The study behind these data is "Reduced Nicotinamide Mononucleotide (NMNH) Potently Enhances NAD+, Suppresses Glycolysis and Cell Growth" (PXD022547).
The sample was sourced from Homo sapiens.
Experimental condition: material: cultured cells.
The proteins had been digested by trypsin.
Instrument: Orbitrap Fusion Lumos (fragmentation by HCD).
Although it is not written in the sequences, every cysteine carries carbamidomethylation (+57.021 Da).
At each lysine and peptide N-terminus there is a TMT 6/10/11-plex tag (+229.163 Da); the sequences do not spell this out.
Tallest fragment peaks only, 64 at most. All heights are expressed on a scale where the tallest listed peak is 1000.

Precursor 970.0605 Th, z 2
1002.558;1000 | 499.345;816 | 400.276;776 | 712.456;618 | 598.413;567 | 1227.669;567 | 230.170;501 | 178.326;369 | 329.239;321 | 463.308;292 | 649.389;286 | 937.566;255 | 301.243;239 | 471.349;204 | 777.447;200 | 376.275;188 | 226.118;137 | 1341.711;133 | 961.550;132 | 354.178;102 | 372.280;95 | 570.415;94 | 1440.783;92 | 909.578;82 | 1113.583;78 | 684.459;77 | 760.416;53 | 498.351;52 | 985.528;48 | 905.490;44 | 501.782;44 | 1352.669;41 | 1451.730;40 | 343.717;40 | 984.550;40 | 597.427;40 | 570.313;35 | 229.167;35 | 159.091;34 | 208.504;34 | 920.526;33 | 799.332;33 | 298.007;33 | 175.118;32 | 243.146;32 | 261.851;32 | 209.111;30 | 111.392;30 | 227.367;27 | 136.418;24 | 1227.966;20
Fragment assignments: y6 at 1002.56, b3 at 499.35, b2 at 400.28, b5 at 712.46, b4 at 598.41, y8 at 1227.67, tag ion at 230.17, b1 at 329.24, y2 at 463.31, y3 at 649.39, b7 at 937.57, a1 at 301.24, a3 at 471.35, y4 at 777.45, y1 at 376.28, int(PQ) at 226.12, y9 at 1341.71, parent-NH3²⁺ at 961.55, int(QPQ) at 354.18, a2 at 372.28, a4 at 570.42, y10 at 1440.78, a7 at 909.58, y7-NH3 at 1113.58, a5 at 684.46, y4-NH3 at 760.42, y6-NH3 at 985.53, y6²⁺ at 501.78, y6-H2O at 984.55, immonium W at 159.09
Call: VAVVNPQPQQWSK
Match probability: 0.99
Lower-ranked matches: none close
PTMs: only the fixed ones | Precursor error: -1.5 ppm | Matched intensity: 88% | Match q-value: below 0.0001 | Residues the ladder does not order: P6-Q7, P8-Q9